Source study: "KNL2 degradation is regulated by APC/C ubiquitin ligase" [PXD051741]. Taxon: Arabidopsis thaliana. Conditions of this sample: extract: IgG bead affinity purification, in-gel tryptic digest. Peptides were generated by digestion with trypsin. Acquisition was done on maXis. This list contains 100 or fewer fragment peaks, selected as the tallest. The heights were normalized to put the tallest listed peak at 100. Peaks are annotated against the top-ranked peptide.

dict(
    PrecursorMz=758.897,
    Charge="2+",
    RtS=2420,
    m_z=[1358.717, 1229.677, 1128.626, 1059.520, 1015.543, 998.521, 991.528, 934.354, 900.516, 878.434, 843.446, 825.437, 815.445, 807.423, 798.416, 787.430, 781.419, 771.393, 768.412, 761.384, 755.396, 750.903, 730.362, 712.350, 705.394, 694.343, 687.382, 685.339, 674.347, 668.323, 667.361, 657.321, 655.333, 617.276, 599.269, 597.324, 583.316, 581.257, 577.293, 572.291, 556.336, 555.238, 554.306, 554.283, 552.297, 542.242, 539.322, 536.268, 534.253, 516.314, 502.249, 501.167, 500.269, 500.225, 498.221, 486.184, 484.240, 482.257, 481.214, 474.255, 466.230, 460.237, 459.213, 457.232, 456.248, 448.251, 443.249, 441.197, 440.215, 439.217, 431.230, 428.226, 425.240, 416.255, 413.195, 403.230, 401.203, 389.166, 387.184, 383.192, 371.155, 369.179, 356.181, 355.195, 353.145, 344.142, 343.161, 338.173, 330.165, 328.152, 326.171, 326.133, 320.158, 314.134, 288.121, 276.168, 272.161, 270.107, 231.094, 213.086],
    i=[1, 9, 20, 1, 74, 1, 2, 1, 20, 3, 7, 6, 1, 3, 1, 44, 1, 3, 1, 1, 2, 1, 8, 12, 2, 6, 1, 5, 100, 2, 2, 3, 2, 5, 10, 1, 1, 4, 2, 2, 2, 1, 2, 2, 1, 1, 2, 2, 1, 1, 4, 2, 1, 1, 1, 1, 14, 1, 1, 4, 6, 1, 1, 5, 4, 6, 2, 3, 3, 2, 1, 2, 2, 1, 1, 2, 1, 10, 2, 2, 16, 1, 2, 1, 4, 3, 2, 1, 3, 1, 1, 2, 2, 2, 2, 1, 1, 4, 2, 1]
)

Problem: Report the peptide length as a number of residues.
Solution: 14 residues in total.

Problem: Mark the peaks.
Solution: [(276.168, "y2 +TR"), (448.251, "y4 +TA"), (577.293, "y5 +E"), (674.347, "y6 +P"), (787.430, "y7 +L"), (900.516, "y8 +L"), (1015.543, "y9 +D"), (1128.626, "y10 +I"), (1229.677, "y11 +T"), (1358.717, "y12 +E"), (288.121, "b3 +GTE"), (389.166, "b4 +T"), (502.249, "b5 +I"), (617.276, "b6 +D"), (730.362, "b7 +L"), (843.446, "b8 +L"), (657.321, "y6-NH3"), (998.521, "y9-NH3"), (270.107, "b3-H2O"), (371.155, "b4-H2O"), (484.240, "b5-H2O"), (599.269, "b6-H2O"), (712.350, "b7-H2O"), (825.437, "b8-H2O"), (474.255, "a5"), (815.445, "a8"), (328.152, "PET internal"), (330.165, "TID internal"), (443.249, "TIDL internal")]

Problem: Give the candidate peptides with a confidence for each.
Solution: GTETIDLLPETATR
Reliability: 99%

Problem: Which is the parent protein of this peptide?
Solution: (thale cress) hypothetical protein (AT9943_LOCUS3398, A0A7G2DWB9), residues 290 to 303; number of other genes with the same peptide: 3.

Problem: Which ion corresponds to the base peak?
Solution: At m/z 674.347: y6, corresponding to the last 6 residues (PETATR), charge 1+.